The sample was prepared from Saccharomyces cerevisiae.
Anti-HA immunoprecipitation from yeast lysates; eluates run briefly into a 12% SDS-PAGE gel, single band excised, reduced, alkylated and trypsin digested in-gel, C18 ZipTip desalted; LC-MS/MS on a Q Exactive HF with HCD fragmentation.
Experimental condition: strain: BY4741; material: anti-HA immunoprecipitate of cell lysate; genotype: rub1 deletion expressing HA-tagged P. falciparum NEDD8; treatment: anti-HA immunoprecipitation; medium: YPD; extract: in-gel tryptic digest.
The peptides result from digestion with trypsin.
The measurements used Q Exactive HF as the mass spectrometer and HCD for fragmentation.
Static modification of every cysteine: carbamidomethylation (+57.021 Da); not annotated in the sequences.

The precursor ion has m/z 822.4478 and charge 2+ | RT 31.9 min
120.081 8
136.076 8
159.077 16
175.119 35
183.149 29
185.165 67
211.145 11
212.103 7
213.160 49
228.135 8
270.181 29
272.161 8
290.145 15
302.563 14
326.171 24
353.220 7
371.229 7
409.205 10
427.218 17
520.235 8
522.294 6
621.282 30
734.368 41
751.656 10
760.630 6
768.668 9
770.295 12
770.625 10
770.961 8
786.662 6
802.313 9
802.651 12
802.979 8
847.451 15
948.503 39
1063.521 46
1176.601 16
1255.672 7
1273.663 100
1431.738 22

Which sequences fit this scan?
VLGTPIDTIITTEDR
Conf.: confident, 99%

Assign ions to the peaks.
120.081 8 ?
136.076 8 ?
159.077 16 internal GT
175.119 35 y1
183.149 29 internal PI-28
185.165 67 a2
211.145 11 internal PI
212.103 7 ?
213.160 49 b2
228.135 8 ?
270.181 29 b3
272.161 8 internal LGT
290.145 15 y2
302.563 14 ?
326.171 24 internal PID
353.220 7 b4-18
371.229 7 b4
409.205 10 ?
427.218 17 internal TPID
520.235 8 y4
522.294 6 ?
621.282 30 y5
734.368 41 y6
751.656 10 ?
760.630 6 ?
768.668 9 ?
770.295 12 ?
770.625 10 ?
770.961 8 ?
786.662 6 ?
802.313 9 ?
802.651 12 ?
802.979 8 ?
847.451 15 y7
948.503 39 y8
1063.521 46 y9
1176.601 16 y10
1255.672 7 ?
1273.663 100 y11
1431.738 22 y13